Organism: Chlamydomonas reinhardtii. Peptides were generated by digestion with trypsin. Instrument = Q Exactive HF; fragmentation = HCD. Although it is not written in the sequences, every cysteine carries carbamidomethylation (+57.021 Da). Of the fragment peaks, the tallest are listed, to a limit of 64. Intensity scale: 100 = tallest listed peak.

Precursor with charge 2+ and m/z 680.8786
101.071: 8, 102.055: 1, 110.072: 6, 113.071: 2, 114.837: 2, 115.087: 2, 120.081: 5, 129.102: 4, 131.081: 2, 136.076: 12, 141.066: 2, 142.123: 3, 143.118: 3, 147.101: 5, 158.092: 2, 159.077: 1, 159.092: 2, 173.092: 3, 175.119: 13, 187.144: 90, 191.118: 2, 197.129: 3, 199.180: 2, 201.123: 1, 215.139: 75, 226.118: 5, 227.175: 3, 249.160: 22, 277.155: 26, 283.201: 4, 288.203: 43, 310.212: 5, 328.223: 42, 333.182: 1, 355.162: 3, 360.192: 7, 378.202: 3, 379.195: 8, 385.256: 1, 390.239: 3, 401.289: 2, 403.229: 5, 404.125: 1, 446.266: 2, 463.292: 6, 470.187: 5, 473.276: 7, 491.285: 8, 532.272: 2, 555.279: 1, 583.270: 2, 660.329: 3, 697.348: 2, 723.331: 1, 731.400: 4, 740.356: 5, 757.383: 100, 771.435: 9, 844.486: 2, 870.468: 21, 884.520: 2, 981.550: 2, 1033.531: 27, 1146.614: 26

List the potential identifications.
TILYIPQEDLR
ID confidence: 99%

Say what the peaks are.
757.383 -> y6, 187.144 -> a2, 215.139 -> b2, 288.203 -> y2, 328.223 -> b3, 1033.531 -> y8, 1146.614 -> y9, 277.155 -> int LY, 249.160 -> int LY-CO, 870.468 -> y7, 175.119 -> y1, 136.076 -> imm Y, 101.071 -> imm Q, 491.285 -> b4, 379.195 -> y6^2, 473.276 -> b4-H2O, 463.292 -> a4, 310.212 -> b3-H2O, 403.229 -> y3, 226.118 -> int PQ, 740.356 -> y6-NH3, 470.187 -> int PQED, 390.239 -> int ILY, 355.162 -> int PQE, 660.329 -> y5, 227.175 -> int IL, 197.129 -> b2-H2O, 158.092 -> y1-NH3, 199.180 -> int IL-CO, 532.272 -> y4, 583.270 -> int PQEDL, 102.055 -> imm E
Probably co-isolated: GTQCDQIKEEYECVHLSAGDLLR, 4+, precursor 681.07. Ions: 159.077 -> b2, 401.289 -> y3, 731.400 -> y7, 844.486 -> y8, 981.550 -> y9